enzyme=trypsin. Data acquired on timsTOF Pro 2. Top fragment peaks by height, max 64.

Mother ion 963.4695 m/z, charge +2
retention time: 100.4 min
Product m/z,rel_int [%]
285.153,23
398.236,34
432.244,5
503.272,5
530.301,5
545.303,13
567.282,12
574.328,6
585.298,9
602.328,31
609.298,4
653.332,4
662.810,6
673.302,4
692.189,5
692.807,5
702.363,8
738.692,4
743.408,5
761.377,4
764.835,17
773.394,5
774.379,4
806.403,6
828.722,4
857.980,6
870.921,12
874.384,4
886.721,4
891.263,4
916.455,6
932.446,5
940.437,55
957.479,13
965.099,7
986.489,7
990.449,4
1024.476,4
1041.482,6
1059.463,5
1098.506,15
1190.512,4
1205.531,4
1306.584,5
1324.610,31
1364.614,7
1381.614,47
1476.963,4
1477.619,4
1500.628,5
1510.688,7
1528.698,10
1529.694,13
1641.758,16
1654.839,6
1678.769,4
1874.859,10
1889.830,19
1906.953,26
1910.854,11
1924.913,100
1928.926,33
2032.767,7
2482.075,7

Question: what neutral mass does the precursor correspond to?
The calculation (m/z − 1.00728) × 2 returns 1924.924 Da.

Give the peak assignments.
| m/z | ion |
|---|---|
| 940.437 | y(8) |
| 1381.614 | y(13) |
| 398.236 | b(4) |
| 602.328 | b(6) |
| 1324.610 | y(12) |
| 285.153 | b(3) |
| 764.835 | y(14)^2+ |
| 1641.758 | y(15) |
| 1098.506 | y(10) |
| 1529.694 | y(14) 13C |
| 545.303 | b(5) |
| 567.282 | y(5) |
| 870.921 | y(16)^2+ |
| 1528.698 | y(14) |
| 585.298 | b(6)-NH3 |
| 1510.688 | y(14)-H2O |
| 1364.614 | y(13)-NH3 |
| 986.489 | b(10) |
| 662.810 | y(12)^2+ |
| 1041.482 | y(9) |
| 574.328 | a(6) |
| 1306.584 | y(12)-H2O |
| 1024.476 | y(9)-NH3 |

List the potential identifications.
1. NAVIFGPEGTPFEDGTFK 0.99

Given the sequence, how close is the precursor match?
The calculated m/z equals 963.4676; accordingly, the error equals +1.9 ppm.

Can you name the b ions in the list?
b3, b4, b5, b6 and b10.

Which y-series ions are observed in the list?
y5, y8, y9, y10, y12, y13, y14, y15 and y16.